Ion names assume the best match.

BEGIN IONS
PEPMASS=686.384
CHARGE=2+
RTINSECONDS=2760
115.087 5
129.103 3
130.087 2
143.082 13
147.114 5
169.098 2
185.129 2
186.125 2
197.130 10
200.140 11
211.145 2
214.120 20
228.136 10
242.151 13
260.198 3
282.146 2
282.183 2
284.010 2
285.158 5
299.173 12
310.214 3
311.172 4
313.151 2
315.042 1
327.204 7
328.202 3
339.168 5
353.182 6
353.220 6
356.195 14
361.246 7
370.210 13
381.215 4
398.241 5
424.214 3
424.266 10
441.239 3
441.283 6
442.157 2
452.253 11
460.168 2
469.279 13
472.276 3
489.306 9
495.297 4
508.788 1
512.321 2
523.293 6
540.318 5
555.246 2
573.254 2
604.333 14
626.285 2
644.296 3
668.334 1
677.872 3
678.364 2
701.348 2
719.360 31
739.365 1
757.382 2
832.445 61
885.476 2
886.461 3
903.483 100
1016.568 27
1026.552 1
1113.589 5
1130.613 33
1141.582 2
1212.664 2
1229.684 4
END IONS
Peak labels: 147.114 (y_1 +K) | 260.198 (y_2 +L) | 361.246 (y_3 +T) | 489.306 (y_4 +Q) | 604.333 (y_5 +D) | 719.360 (y_6 +D) | 832.445 (y_7 +L) | 903.483 (y_8 +A) | 1016.568 (y_9 +L) | 508.788 (y_9^2) | 1130.613 (y_10 +N) | 1229.684 (y_11 +V) | 143.082 (b_2 +AA) | 242.151 (b_3 +V) | 356.195 (b_4 +N) | 469.279 (b_5 +L) | 540.318 (b_6 +A) | 129.103 (y_1-H2O) | 130.087 (y_1-NH3) | 472.276 (y_4-NH3) | 701.348 (y_6-H2O) | 885.476 (y_8-H2O) | 886.461 (y_8-NH3) | 1113.589 (y_10-NH3) | 1212.664 (y_11-NH3) | 339.168 (b_4-NH3) | 452.253 (b_5-NH3) | 523.293 (b_6-NH3) | 115.087 (a_2) | 328.202 (a_4) | 441.283 (a_5) | 512.321 (a_6) | 677.872 (p-NH3^2) | 185.129 (int(LA)) | 186.125 (int(VN-CO)) | 200.140 (int(NL-CO)) | 214.120 (int(VN)) | 228.136 (int(NL)) | 285.158 (int(AVN)) | 299.173 (int(NLA)) | 327.204 (int(VNL)) | 398.241 (int(AVNL)) | 460.168 (int(DDQT))
Best match: AAVNLALDDQTLK 0.99
Elemental formula: C59H102N16O21
Share of listed intensity explained: 83%
Bond coverage: 11 of 12
Taxon: Homo sapiens
Precursor neutral mass: 1370.753 Da
Order not fixed by the main ion series: none

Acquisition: This one is from Homo sapiens. For these spectra the fragmentation method was HCD.